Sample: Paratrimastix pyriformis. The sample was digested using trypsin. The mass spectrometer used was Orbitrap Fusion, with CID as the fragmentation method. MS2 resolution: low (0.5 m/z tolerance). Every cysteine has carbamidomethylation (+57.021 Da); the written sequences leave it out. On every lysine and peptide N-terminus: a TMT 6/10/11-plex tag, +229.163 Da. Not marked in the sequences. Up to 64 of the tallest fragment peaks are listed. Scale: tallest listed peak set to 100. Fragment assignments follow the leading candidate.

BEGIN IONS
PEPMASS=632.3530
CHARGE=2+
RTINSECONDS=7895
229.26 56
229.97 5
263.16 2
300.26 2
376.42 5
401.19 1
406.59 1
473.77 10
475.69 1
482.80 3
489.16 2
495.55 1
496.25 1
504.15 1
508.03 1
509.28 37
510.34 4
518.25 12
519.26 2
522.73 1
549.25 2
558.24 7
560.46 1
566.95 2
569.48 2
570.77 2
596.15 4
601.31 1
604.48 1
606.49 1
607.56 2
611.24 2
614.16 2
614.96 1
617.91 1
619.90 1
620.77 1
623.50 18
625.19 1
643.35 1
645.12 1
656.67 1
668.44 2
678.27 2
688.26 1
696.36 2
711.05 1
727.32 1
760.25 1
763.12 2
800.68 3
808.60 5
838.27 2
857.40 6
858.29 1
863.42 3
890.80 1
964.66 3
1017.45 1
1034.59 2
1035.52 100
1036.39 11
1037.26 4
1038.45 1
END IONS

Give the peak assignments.
mz,ion
229.26,y2
300.26,y3
607.56,b3
863.42,b6
964.66,b7
1035.52,b8
623.50,p-H2O 2+
1036.39,b8 M+1

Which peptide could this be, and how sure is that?
FMVAGQTAPL (prob. 99%)

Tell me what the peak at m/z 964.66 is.
Ion: b7. m/z: 964.66. Corresponds to the first 7 residues (FMVAGQT), charge 1+.

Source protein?
Flavo-diiron protein FprA1 (PAPYR_9608, A0ABQ8UF57), residues 1155 to 1164.